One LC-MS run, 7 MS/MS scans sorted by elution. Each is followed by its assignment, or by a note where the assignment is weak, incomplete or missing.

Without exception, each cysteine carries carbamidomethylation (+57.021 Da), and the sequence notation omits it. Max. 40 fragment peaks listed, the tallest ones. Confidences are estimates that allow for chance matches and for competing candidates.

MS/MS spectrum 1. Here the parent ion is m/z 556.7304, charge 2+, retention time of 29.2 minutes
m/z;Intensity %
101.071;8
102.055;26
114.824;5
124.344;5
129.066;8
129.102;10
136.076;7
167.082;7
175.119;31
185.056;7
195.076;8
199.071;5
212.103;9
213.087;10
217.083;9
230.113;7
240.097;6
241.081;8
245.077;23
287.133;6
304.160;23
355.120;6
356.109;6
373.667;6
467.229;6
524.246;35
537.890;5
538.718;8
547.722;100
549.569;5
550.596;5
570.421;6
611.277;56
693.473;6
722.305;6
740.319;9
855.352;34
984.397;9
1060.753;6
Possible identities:
1. QEN(+0.98)ESGYER - 0.99
PTMs: deamidation on N3
Backbone bonds with an ion: 8 of 8
Protein's organism: Homo sapiens
Fragment ions: {"y1": 175.119, "y2": 304.160, "y3": 467.229, "y4": 524.246, "y5": 611.277, "y6": 740.319, "y7": 855.352, "y8": 984.397, "y2-NH3": 287.133, "y6-H2O": 722.305, "b2-H2O": 240.097, "b2-NH3": 241.081, "b3-H2O": 355.120, "b3-NH3": 356.109, "a1": 101.071, "a2": 230.113, "prec-H2O 2+": 547.722, "ES-H2O internal": 199.071, "ES internal": 217.083, "EN(+0.98) internal": 245.077, "Imm-E": 102.055, "Imm-Y": 136.076}

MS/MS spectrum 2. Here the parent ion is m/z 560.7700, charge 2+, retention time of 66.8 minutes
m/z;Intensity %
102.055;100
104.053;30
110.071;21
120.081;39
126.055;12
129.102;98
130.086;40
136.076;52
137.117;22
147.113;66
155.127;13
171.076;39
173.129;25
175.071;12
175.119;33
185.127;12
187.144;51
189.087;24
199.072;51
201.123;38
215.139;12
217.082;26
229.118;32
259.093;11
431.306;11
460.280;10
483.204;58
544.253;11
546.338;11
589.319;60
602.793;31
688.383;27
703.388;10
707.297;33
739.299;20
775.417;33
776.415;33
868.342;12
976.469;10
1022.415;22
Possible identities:
1. ESQ(+0.98)SVEEALK - 0.95
PTMs: deamidation on Q3
Backbone bonds with an ion: 6 of 9
Protein's organism: Homo sapiens
Fragment ions: {"y1": 147.113, "y4": 460.280, "y5": 589.319, "y6": 688.383, "y7": 775.417, "b2": 217.082, "y1-H2O": 129.102, "y1-NH3": 130.086, "b2-H2O": 199.072, "a1": 102.055, "a2": 189.087}

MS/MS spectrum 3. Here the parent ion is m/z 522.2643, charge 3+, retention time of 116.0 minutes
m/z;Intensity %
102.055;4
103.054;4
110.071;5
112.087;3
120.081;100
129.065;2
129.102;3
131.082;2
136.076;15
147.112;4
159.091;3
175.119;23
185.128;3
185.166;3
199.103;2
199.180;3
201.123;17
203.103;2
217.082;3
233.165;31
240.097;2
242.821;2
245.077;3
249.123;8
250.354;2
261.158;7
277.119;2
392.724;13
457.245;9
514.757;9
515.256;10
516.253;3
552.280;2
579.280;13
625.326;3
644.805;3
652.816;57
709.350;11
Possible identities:
1. FIFEDQ(+0.98)IRPQDR - 0.99
PTMs: deamidation on Q6
Backbone bonds with an ion: 8 of 11
Protein's organism: Homo sapiens
Fragment ions: {"y1": 175.119, "y4": 515.256, "y6 2+": 392.724, "y7 2+": 457.245, "y8 2+": 514.757, "y9 2+": 579.280, "y10 2+": 652.816, "y11 2+": 709.350, "b2": 261.158, "a2": 233.165, "ED-CO internal": 217.082, "ED internal": 245.077, "FE-CO internal": 249.123, "FE internal": 277.119, "Imm-E": 102.055, "Imm-R-NH3": 112.087, "Imm-F": 120.081}

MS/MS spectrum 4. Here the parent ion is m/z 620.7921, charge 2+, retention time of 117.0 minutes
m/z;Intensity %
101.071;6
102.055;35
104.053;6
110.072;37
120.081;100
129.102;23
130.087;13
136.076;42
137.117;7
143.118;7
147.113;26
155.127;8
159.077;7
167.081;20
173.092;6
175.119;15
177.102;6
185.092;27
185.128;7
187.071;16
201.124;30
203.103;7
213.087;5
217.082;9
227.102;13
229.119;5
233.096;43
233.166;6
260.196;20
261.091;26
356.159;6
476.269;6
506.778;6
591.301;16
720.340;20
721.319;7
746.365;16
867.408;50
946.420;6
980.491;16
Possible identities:
1. EMIFEDTN(+0.98)LK - 0.99
PTMs: deamidation on N8
Backbone bonds with an ion: 7 of 9
Protein's organism: Homo sapiens
Fragment ions: {"y1": 147.113, "y2": 260.196, "y4": 476.269, "y5": 591.301, "y6": 720.340, "y7": 867.408, "y8": 980.491, "b2": 261.091, "y1-H2O": 129.102, "y1-NH3": 130.087, "b3-H2O": 356.159, "a1": 102.055, "a2": 233.096, "N(+0.98)L-CO internal": 201.124, "DT internal": 217.082, "N(+0.98)L internal": 229.119, "Imm-M": 104.053, "Imm-F": 120.081}

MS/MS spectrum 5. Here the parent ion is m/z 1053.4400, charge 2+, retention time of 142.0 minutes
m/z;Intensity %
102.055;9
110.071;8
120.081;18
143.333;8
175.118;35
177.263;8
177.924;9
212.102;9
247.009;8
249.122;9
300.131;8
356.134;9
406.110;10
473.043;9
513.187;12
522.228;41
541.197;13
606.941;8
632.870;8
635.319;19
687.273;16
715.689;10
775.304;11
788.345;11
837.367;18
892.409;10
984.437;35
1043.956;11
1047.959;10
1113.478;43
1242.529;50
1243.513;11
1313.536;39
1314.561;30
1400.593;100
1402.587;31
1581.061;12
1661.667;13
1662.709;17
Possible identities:
1. EGEQNFSAEEFSDISEMR picked at isotope +1 - 0.80
2. EGEQN(+0.98)FSAEEFSDISEMR - 0.10
Protein's organism: Homo sapiens
Fragment ions (first sequence): {"y1": 175.118, "y4": 522.228, "y5": 635.319, "y7": 837.367, "y8": 984.437, "y9": 1113.478, "y10": 1242.529, "y11": 1313.536, "y12": 1400.593, "b5-NH3": 541.197, "b6-H2O": 687.273, "b7-NH3": 775.304, "a1": 102.055, "prec-H2O 2+": 1043.956, "Imm-F": 120.081}

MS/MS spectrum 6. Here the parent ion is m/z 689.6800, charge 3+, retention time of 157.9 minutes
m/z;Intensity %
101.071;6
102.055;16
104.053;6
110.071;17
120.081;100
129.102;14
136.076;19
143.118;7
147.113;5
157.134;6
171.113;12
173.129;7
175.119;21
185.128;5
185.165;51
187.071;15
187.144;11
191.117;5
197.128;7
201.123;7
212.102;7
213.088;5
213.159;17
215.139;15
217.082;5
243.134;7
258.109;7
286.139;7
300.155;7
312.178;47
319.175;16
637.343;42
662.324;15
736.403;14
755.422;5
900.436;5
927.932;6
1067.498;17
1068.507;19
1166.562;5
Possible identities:
1. IVGELEQMVSEDVPLDHR picked at isotope +1 - 0.85
2. none of these - 0.15
PTMs: none
Backbone bonds with an ion: 7 of 17
Protein's organism: Homo sapiens
Fragment ions: {"y1": 175.119, "y2": 312.178, "y5": 637.343, "y5 2+": 319.175, "y6": 736.403, "y9": 1067.498, "y10": 1166.562, "b2": 213.159, "b8": 900.436, "a2": 185.165, "GE internal": 187.071, "VP internal": 197.128, "EL-CO internal": 215.139, "SE internal": 217.082, "EL internal": 243.134, "EQ internal": 258.109, "VGE internal": 286.139, "GEL internal": 300.155, "Imm-Q": 101.071, "Imm-E": 102.055, "Imm-M": 104.053, "Imm-H": 110.071, "y9 13C": 1068.507}

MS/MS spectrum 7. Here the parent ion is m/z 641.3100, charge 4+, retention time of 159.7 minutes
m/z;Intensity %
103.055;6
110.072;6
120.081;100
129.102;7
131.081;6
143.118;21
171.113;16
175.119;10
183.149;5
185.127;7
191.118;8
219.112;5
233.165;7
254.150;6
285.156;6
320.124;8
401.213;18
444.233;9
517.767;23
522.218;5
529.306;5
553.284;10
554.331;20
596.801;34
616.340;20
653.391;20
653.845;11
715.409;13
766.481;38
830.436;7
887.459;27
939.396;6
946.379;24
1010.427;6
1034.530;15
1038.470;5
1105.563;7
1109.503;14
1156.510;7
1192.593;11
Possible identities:
1. VANILHDDCAFLSAFGDVSKPER picked at isotope +1 - 0.90
PTMs: only the fixed ones
Backbone bonds with an ion: 14 of 22
Protein's organism: Homo sapiens
Fragment ions: {"y1": 175.119, "y3": 401.213, "y4": 529.306, "y5": 616.340, "y6": 715.409, "y7": 830.436, "y8": 887.459, "y8 2+": 444.233, "y9": 1034.530, "y9 2+": 517.767, "y10": 1105.563, "y10 2+": 553.284, "y11": 1192.593, "y11 2+": 596.801, "b2": 171.113, "b3": 285.156, "b9": 1038.470, "b10": 1109.503, "a2": 143.118, "AF-CO internal": 191.118, "AF internal": 219.112, "FGD internal": 320.124, "Imm-H": 110.072, "Imm-F": 120.081}

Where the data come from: Sample source (organism): Homo sapiens. Sample conditions: material: formalin-fixed paraffin-embedded tumor tissue; clinical group: diffuse large B-cell lymphoma; mixed: patient tumor and super-SILAC cell line standard; extract: tryptic peptides, strong anion exchange fractionation. Peptides were generated by digestion with trypsin. The spectra were recorded with HCD fragmentation.